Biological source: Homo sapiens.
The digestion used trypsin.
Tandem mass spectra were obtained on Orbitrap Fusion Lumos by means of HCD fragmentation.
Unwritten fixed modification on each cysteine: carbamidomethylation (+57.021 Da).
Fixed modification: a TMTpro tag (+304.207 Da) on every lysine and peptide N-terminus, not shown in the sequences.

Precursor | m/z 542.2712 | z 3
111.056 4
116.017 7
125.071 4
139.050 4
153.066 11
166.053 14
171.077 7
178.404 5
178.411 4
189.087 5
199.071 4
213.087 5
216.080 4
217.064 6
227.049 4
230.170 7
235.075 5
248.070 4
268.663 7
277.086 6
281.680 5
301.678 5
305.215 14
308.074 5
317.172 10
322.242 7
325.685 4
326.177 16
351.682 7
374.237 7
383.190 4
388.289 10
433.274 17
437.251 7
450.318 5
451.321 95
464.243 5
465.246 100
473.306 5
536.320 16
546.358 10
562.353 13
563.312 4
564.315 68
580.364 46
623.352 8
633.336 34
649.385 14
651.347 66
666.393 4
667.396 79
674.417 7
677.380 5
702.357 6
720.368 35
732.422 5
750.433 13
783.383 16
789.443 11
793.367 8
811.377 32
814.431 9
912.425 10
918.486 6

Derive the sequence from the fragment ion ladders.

Precursor record: m/z 542.2712 | charge 3+ | neutral mass 1623.792 Da.

y fragments, read from the C-terminus, starting with one water and one proton (19.018):
y1 451.321: +432.303 = K(+304.21)
y2 580.364: +129.043 = E
y3 667.396: +87.032 = S
y4 814.431: +147.035 = M(+15.99)
Taking the last y ion from MH+ leaves 810.37 = a gap, left open

b ladder from the N-terminus, baseline proton = 1.007:
b1 465.246: +464.239 = C(+57.02) with the terminal +304.21
b2 564.315: +99.069 = V
b3 651.347: +87.032 = S
b4 811.377: +160.030 = C(+57.02)

Matched peptide: CVSCM[+15.9949]SEK. Calculated mass: 1623.792 Da.

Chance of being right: 99%
Interpreted peaks: 217.064 = M[+15.9949]S-H2O internal | 235.075 = M[+15.9949]S internal | 248.070 = SC internal | 281.680 = y2-H2O++ | 305.215 = cleaved tag | 308.074 = CM[+15.9949] internal | 325.685 = y3-NH3++ | 437.251 = a1 | 451.321 = y1 | 465.246 = b1 | 536.320 = a2 | 562.353 = y2-H2O | 564.315 = b2 | 580.364 = y2 | 623.352 = a3 | 633.336 = b3-H2O | 649.385 = y3-H2O | 651.347 = b3 | 667.396 = y3 | 750.433 = y4-CH4SO | 783.383 = a4 | 793.367 = b4-H2O | 811.377 = b4 | 814.431 = y4